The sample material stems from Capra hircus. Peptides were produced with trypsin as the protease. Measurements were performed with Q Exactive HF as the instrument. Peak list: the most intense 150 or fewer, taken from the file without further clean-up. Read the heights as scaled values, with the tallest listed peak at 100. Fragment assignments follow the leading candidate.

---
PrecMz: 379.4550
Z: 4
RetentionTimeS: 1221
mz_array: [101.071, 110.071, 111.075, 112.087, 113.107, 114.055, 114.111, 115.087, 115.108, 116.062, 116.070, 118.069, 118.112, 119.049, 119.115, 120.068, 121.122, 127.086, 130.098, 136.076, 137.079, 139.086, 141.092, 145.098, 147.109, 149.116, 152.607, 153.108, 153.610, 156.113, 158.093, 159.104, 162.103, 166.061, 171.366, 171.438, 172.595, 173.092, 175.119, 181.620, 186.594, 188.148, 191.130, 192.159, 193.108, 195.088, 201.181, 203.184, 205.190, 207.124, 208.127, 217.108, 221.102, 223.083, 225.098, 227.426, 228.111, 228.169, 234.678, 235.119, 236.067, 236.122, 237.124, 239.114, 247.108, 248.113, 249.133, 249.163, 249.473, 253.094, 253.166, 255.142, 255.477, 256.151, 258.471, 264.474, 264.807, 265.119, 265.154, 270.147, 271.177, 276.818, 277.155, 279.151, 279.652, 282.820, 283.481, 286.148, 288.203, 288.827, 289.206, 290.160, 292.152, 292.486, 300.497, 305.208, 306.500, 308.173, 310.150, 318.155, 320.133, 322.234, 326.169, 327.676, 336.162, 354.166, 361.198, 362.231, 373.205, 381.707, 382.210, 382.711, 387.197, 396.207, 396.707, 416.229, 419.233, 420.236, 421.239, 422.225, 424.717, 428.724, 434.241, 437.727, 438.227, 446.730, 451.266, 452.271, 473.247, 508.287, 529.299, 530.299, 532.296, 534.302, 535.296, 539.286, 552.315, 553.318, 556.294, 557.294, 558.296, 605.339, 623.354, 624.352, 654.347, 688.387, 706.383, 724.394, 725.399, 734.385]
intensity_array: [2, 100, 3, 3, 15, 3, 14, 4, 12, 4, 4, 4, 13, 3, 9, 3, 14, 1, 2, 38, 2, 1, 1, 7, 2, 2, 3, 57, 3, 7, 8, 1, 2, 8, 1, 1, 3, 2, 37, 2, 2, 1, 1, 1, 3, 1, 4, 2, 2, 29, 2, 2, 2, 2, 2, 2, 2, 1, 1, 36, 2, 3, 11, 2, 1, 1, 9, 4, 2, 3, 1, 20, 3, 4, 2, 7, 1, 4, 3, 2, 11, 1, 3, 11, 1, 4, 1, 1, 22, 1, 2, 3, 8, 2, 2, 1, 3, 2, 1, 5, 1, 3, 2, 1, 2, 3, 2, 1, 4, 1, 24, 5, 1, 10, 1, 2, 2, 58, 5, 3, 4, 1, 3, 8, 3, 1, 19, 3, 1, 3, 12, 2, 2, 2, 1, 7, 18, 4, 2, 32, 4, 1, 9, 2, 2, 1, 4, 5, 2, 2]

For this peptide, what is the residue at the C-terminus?
Arginine, symbol R.

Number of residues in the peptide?
It contains 10 residues.

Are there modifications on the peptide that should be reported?
Yes. Modification(s): an iTRAQ 8-plex tag on the N-terminus.

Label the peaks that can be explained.
110.071 H immonium, 111.075 H immonium 13C, 112.087 R-NH3 immonium, 113.107 reporter, 114.111 reporter, 115.108 reporter, 118.112 reporter, 119.115 reporter, 121.122 reporter, 136.076 Y immonium, 137.079 Y immonium 13C, 145.098 int TA-CO, 158.093 y1-NH3, 173.092 int TA, 175.119 y1, 207.124 int HP-CO, 208.127 int HP-CO 13C, 221.102 int HT-H2O, 235.119 int HP, 236.122 int HP 13C, 237.124 int TY-CO, 239.114 int HT, 247.108 int TY-H2O, 264.474 b4+++, 264.807 b4+++ 13C, 265.119 int TY, 270.147 b2-H2O++, 271.177 y2-NH3, 277.155 int YL, 279.151 b2++, 279.652 b2++ 13C, 288.203 y2, 289.206 y2 13C, 310.150 int HTA, 327.676 b3++, 387.197 b4-H2O++, 396.207 b4++, 396.707 b4++ 13C, 420.236 b1, 421.239 b1 13C, 422.225 y7-H2O++, 434.241 y3-NH3, 437.727 b5-H2O++, 438.227 b5-H2O++ 13C, 446.730 b5++, 451.266 y3, 452.271 y3 13C, 473.247 b6-H2O++, 529.299 a2, 530.299 a2 13C, 534.302 y4-H2O, 535.296 y4-NH3, 539.286 b2-H2O, 552.315 y4, 553.318 y4 13C, 557.294 b2, 558.296 b2 13C, 605.339 y5-H2O, 623.354 y5, 624.352 y5 13C, 654.347 b3, 706.383 y6-H2O, 724.394 y6, 725.399 y6 13C

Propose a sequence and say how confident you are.
[iTRAQ8plex]-DHPHTATYLR (confidence 99%)